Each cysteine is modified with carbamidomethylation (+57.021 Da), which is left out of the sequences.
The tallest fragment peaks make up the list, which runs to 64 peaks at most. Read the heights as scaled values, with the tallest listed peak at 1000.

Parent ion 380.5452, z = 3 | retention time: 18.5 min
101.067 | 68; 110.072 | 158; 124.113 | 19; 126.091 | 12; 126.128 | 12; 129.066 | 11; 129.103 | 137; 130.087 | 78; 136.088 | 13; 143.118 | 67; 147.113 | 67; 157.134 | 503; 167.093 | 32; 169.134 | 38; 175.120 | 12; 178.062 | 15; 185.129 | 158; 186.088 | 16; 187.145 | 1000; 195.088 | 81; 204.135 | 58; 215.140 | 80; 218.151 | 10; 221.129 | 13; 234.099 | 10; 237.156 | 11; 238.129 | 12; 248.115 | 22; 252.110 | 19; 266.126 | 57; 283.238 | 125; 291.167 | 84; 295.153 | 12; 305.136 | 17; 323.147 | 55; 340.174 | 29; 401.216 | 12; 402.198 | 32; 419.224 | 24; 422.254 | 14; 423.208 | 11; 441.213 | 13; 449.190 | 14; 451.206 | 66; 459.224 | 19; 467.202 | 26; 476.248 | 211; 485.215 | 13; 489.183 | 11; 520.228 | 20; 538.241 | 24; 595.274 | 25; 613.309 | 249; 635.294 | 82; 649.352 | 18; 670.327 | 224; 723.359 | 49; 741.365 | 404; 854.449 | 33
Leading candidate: TIAIAGHGQSGK - near certain, 99%
PTMs: none; Formula: C48H82N16O16; Calculated mass: 1138.6095 Da; Cleavages seen: 10 of 11; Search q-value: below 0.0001; Protein: Elongation factor G (HMPREF9195_01723, A0AA87TE98); Location: 10-21
Explained peaks: 110.07 imm(H), 129.07 internal AG, 129.10 y1-H2O+, 130.09 y1-NH3+, 147.11 y1+, 157.13 internal IA-CO, 167.09 internal GH-CO, 185.13 internal IA, 186.09 internal GQ, 187.15 a2+, 195.09 internal GH, 204.14 y2+, 215.14 b2+, 252.11 internal GHG, 266.13 internal AGH, 291.17 y3+, 323.15 internal HGQ, 401.22 y4-H2O+, 402.20 y4-NH3+, 419.22 y4+, 459.22 y5-NH3+, 476.25 y5+, 613.31 y6+, 670.33 y7+, 723.36 y8-H2O+, 741.37 y8+, 854.45 y9+

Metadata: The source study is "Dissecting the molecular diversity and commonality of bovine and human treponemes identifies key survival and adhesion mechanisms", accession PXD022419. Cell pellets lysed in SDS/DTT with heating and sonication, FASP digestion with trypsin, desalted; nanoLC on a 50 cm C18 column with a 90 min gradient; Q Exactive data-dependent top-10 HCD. The sample: material: cell pellet. The proteins were cleaved with trypsin. Instrument: Q Exactive.